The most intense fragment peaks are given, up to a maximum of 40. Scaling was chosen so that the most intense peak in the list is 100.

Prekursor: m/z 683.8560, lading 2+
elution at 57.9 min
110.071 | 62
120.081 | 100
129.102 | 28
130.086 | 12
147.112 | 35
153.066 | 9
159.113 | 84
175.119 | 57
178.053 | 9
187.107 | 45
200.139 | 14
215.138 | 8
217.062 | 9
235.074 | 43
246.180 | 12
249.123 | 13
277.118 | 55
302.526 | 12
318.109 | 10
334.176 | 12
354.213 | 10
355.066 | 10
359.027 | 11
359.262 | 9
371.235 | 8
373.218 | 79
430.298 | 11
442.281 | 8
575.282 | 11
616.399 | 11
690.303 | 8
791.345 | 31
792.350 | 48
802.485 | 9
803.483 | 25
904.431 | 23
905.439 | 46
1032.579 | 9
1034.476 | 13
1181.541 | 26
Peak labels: 147.112 is y1 +K; 246.180 is y2 +V; 359.262 is y3 +L; 430.298 is y4 +A; 616.399 is y6 +SV; 802.485 is y7 +W; 235.074 is b2 +M[Oxidation]S; 129.102 is y1-H2O; 130.086 is y1-NH3; 217.062 is b2-H2O; 318.109 is b3-H2O
Top candidate: M[Oxidation]STTQWSVALVK (secure, 99%)
PTMs: oxidation on M1
Backbone bonds with an ion: 7 of 11
Apparently also in the isolation window: SVFELTDSDPTR (2+), giving 175.119 is y1; 187.107 is b2; 334.176 is b3; 373.218 is y3; 690.303 is y6; 791.345 is y7; 904.431 is y8

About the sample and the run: The sample was prepared from Microbacterium sp. Experimental condition: strain: HG3. Protease for the digest: trypsin. MS instrument: Q Exactive HF.